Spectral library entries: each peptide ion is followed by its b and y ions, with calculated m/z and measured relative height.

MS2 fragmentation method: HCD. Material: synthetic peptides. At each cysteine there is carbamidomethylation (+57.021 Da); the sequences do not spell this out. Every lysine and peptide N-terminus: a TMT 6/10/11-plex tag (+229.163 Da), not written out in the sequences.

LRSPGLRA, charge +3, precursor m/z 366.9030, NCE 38
246.156, 8 y2
250.181, 89 b2 2+
257.161, 29 y5 2+
293.697, 16 b3 2+
342.224, 7 b4 2+
359.240, 14 y3
370.734, 56 b5 2+
378.727, 6 y7 2+
416.262, 100 y4
427.276, 18 b6 2+
513.314, 100 y5
600.346, 30 y6
683.440, 2 b4
740.462, 8 b5

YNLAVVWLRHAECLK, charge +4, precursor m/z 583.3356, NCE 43
376.276, 32 y1
393.234, 25 b1
489.360, 12 y2
493.768, 4 y6 2+
507.276, 100 b2
571.819, 2 y7 2+
620.361, 66 b3
628.361, 5 y8 2+
649.390, 12 y3
672.903, 2 b9 2+
691.398, 56 b4
721.400, 12 y9 2+
770.935, 5 y10 2+
778.433, 8 y4
790.466, 16 b5
820.469, 2 y11 2+
849.470, 9 y5
889.534, 4 b6
986.529, 6 y6

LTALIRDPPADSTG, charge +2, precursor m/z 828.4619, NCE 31
177.087, 2 y2
343.254, 19 b1
444.302, 8 b2
506.821, 45 b7 2+
515.339, 6 b3
547.236, 5 y6
555.348, 3 b8 2+
603.874, 2 b9 2+
628.423, 9 b4
639.393, 5 b10 2+
644.289, 67 y7
696.906, 100 b11 2+
740.422, 10 b12 2+
741.507, 7 b5
759.316, 2 y8
790.946, 11 b13 2+
897.608, 3 b6
915.417, 3 y9
1012.635, 42 b7
1028.501, 3 y10
1141.585, 3 y11
1212.622, 4 y12
1313.670, 12 y13
1392.805, 1 b11